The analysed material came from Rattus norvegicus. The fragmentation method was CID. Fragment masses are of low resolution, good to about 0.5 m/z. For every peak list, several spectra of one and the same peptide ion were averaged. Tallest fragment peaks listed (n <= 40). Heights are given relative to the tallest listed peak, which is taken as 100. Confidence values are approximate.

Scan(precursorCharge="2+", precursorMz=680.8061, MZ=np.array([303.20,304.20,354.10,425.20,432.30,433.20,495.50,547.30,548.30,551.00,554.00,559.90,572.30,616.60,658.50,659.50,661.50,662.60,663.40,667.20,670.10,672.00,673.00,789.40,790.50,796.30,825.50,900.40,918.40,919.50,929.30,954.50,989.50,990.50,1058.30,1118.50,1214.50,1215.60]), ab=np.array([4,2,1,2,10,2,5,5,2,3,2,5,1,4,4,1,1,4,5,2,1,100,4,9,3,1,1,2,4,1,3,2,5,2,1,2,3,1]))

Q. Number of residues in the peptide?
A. Residues: 11.

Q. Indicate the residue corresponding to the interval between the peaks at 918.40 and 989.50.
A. A difference of 71.10 is observed; it matches alanine (A), residue mass 71.04.

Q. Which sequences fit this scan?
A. E[-18.0106]MEAELEDERK
How sure: very strong

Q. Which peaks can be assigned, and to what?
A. {"y2+": 303.20, "y3+": 432.30, "y4+": 547.30, "y6+": 789.40, "y7+": 918.40, "y8+": 989.50, "y8++": 495.50, "y9++": 559.90, "b8+": 929.30, "b10+": 1214.50, "y7-H2O+": 900.40, "b3-H2O+": 354.10, "b7-H2O+": 796.30, "parent-H2O++": 672.00, "y3+ M+1": 433.20, "y4+ M+1": 548.30, "y6+ M+1": 790.50, "y7+ M+1": 919.50, "y8+ M+1": 990.50, "b10+ M+1": 1215.60}

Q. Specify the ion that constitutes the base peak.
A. It is parent-H2O++ at m/z 672.00: the whole peptide after loss of water.

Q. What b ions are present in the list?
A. b8 and b10.